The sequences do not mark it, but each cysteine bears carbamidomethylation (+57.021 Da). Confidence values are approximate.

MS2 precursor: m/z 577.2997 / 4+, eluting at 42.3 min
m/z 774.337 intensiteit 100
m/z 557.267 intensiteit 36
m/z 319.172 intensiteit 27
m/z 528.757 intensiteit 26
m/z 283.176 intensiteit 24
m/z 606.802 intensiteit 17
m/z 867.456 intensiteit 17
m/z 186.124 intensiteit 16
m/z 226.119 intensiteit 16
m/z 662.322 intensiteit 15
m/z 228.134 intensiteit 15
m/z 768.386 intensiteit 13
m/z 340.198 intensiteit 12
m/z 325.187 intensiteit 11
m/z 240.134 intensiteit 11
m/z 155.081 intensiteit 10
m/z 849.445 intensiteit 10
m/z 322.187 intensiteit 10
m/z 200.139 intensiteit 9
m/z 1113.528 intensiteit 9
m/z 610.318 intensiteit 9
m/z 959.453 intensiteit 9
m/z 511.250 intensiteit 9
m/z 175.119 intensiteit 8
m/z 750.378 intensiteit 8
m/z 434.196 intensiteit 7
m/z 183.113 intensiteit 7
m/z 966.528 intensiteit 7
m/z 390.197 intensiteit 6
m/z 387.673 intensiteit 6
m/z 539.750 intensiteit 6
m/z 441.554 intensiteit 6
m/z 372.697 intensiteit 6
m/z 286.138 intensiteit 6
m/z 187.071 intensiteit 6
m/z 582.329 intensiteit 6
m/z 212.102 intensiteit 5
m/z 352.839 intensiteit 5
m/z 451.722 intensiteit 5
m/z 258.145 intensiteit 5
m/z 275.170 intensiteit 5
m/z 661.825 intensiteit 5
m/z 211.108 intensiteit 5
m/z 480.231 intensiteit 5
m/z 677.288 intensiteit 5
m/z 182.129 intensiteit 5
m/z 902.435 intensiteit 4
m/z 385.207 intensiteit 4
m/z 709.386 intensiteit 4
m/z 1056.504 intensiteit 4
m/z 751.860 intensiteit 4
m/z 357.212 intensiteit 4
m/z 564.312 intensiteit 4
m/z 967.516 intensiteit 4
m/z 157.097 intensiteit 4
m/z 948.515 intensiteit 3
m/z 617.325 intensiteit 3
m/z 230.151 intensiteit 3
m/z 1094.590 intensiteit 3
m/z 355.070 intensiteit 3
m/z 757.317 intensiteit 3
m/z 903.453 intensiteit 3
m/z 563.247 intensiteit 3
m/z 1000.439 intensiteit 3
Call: EKPQVGEVVQVGPGKPNEDGSR
ID confidence: firm, 99%
Chemical formula: C97H160N30O35
Calculated monoisotopic mass: 2305.1662 Da
Error: +1.5 ppm
Matched intensity: 88%
Bonds covered: 16 of 21
Measured neutral mass: 2305.170 Da
Residues the ladder does not order: E1-K2, P3-V5, G6-E7, G20-S21
Labelled peaks: int. GP at 155.081 | int. VG at 157.097 | y1 at 175.119 | int. GK at 186.124 | int. GE at 187.071 | int. QV-CO at 200.139 | int. PN at 212.102 | int. PQ at 226.119 | int. QV at 228.134 | a2 at 230.151 | b2-H2O at 240.134 | b2 at 258.145 | int. PGK at 283.176 | int. VGE at 286.138 | y3 at 319.172 | int. PQV at 325.187 | int. KPN at 340.198 | y10+++ at 352.839 | int. VGEV at 385.207 | y7++ at 387.673 | y4 at 434.196 | y8++ at 451.722 | y9++ at 480.231 | int. PQVGE at 511.250 | y10++ at 528.757 | y11++ at 557.267 | y5 at 563.247 | b5-H2O at 564.312 | b5 at 582.329 | y12++ at 606.802 | int. PQVGEV at 610.318 | b12-NH3++ at 617.325 | y13-H2O++ at 661.825 | y13-NH3++ at 662.322 | y6 at 677.288 | b7-H2O at 750.378 | y7-NH3 at 757.317 | b7 at 768.386 | y7 at 774.337 | b8-H2O at 849.445 | b8 at 867.456 | y8 at 902.435 | y18-H2O++ at 903.453 | b9-H2O at 948.515 | y9 at 959.453 | b9 at 966.528 | y10 at 1056.504 | b10 at 1094.590 | y11 at 1113.528

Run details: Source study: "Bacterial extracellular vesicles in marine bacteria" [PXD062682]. Conditions of this sample: organism: marine metagenome; setting: surface seawater, about 6 m depth, South Pacific Ocean. Digested with trypsin. MS instrument: Q Exactive HF | fragmentation: HCD.